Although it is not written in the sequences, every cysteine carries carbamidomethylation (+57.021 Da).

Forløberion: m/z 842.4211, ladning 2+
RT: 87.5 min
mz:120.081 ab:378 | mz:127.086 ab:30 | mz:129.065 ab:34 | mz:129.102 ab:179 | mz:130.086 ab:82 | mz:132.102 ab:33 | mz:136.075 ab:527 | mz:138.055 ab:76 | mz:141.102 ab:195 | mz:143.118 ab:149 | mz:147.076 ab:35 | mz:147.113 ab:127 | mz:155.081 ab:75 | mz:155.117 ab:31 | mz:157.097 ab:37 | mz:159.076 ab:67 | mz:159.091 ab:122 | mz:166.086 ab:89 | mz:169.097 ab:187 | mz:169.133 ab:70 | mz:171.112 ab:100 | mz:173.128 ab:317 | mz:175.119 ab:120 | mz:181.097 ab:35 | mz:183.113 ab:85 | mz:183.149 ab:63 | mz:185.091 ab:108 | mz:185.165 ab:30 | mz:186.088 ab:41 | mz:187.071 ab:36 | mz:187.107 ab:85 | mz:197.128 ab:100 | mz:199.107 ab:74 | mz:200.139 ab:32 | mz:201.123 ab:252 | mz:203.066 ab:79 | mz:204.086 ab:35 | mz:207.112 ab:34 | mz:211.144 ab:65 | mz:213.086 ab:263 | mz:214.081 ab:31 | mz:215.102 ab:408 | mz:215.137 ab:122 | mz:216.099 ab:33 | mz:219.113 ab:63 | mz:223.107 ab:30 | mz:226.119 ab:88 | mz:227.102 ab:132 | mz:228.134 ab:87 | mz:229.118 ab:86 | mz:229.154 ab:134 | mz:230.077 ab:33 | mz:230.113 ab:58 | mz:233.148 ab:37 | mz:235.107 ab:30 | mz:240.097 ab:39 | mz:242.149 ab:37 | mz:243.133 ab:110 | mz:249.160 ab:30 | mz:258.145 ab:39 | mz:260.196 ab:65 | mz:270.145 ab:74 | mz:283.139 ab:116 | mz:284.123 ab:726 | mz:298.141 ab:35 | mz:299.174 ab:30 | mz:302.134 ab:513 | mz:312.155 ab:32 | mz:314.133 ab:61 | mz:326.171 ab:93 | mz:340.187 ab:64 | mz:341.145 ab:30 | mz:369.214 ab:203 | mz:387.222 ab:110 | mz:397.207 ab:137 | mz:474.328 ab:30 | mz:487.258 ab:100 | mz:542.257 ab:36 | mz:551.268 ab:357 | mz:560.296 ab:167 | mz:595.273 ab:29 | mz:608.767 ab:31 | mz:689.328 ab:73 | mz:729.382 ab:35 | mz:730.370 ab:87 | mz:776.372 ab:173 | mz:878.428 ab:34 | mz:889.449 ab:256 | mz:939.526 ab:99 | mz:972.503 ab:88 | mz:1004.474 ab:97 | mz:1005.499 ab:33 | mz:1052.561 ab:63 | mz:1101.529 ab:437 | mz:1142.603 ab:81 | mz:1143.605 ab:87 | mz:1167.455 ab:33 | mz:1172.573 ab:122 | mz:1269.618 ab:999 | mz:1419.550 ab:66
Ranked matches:
1. VDSIPAPDLSEAQWR (0.99)
Modified residues: none; Formula: C74H114N20O25; Explained intensity: 57%; Cleavages seen: 11 of 14; From protein: FACT complex subunit SSRP1 (ssrp1a, F1QEB4); Protein positions: 40-54; Species: Danio rerio; Order not shown by the fragments: V1-D2, A12-W14
Explained peaks:
m/z 141.102: internal PA-CO
m/z 159.091: immonium W
m/z 169.097: internal PA
m/z 173.128: internal SI-CO
m/z 175.119: y1
m/z 183.113: internal SI-H2O
m/z 183.149: internal IP-CO
m/z 185.091: internal PD-CO
m/z 187.107: a2
m/z 201.123: internal SI
m/z 203.066: internal DS
m/z 211.144: internal IP
m/z 213.086: internal PD
m/z 215.102: b2
m/z 229.118: internal DL
m/z 284.123: b3-H2O
m/z 302.134: b3
m/z 326.171: internal PDL
m/z 369.214: internal SIPA
m/z 397.207: b4-H2O
m/z 551.268: y9²⁺
m/z 560.296: y4
m/z 689.328: y5
m/z 776.372: y6
m/z 889.449: y7
m/z 1004.474: y8
m/z 1101.529: y9
m/z 1172.573: y10
m/z 1269.618: y11

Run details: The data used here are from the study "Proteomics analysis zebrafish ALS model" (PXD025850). Source organism: Danio rerio. Proteomics of 6 day old zebrafish larvae comparing a stable C9orf72 knockdown line (C9-miR, synthetic miRNA) with wild-type siblings. The study asks how reduced C9orf72 function alters the larval proteome in an ALS/FTD model. Conditions of this sample: material: whole larvae; time: 6 days post fertilization. The digesting enzyme was trypsin. Measurements were performed with Q Exactive as the instrument.